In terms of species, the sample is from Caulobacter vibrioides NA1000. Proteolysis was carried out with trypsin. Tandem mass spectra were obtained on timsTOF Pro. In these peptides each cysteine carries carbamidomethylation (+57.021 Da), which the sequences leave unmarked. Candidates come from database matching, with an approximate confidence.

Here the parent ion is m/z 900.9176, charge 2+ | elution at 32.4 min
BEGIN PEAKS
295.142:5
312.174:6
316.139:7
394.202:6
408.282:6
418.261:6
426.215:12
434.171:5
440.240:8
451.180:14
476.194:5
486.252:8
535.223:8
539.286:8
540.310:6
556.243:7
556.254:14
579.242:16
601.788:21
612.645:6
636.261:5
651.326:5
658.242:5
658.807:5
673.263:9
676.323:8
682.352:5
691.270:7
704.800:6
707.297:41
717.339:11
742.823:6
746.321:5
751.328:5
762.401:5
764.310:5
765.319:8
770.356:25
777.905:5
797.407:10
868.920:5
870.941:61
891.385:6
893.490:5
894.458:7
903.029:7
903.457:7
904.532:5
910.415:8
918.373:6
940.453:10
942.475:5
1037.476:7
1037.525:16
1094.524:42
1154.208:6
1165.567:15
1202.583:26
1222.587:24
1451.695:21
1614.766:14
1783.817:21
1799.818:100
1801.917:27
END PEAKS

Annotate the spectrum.
556.254 -> y4, 770.356 -> y6 +DV, 940.453 -> y8 +GI, 1037.525 -> y9 +P, 1094.524 -> y10 +G, 1165.567 -> y11 +A, 1222.587 -> y12 +G, 1451.695 -> y14 +TQ, 1614.766 -> y15 +Y, 451.180 -> b4, 579.242 -> b5 +Q, 636.261 -> b6 +G, 707.297 -> b7 +A, 764.310 -> b8 +G, 717.339 -> y14-H2O²⁺, 746.321 -> b8-H2O

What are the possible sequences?
- GEYTQGAGPGIDVYSMR, probability 99%